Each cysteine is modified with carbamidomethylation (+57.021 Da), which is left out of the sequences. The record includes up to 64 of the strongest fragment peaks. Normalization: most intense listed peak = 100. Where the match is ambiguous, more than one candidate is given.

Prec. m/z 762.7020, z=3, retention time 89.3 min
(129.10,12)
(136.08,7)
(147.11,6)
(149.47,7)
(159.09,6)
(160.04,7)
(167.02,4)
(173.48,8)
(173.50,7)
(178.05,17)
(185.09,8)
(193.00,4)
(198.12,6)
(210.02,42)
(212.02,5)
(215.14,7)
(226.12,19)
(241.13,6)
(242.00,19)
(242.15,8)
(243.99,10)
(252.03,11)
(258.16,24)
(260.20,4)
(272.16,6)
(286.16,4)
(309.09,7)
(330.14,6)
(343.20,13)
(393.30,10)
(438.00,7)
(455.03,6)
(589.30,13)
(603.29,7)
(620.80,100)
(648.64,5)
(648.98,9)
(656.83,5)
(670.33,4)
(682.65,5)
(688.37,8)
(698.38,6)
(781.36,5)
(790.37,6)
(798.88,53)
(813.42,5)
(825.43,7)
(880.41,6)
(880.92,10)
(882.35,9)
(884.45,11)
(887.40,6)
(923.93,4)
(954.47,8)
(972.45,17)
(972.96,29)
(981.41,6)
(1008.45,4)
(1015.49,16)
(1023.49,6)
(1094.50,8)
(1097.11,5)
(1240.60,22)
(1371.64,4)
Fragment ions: 798.88 (y14^2), 972.96 (y17^2 M+1), 972.45 (y17^2), 589.30 (y5), 343.20 (b4), 688.37 (y6), 954.47 (y8), 242.15 (b3), 825.43 (y7), 136.08 (immonium Y), 790.37 (y14-NH3^2), 880.41 (y15^2), 272.16 (int. GIT), 159.09 (immonium W), 1371.64 (y12), 923.93 (y16^2)
Candidate sequences:
  AGITPSYPQGSSWEHVSNNVR | near certain, 99%
Theoretical neutral mass: 2285.0825 Da | Share of listed intensity explained: 27% | Source protein: Tectonin beta-propeller repeat-containing protein 1 (Tecpr1, Q80VP0) | Residues: 1064-1084 | Species: Mus musculus | Neutral mass: 2285.084 Da

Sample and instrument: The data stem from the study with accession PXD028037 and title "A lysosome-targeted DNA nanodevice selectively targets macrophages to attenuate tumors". The sample is from Mus musculus. The protease here was trypsin. MS/MS on Orbitrap Fusion Lumos, fragmentation by HCD.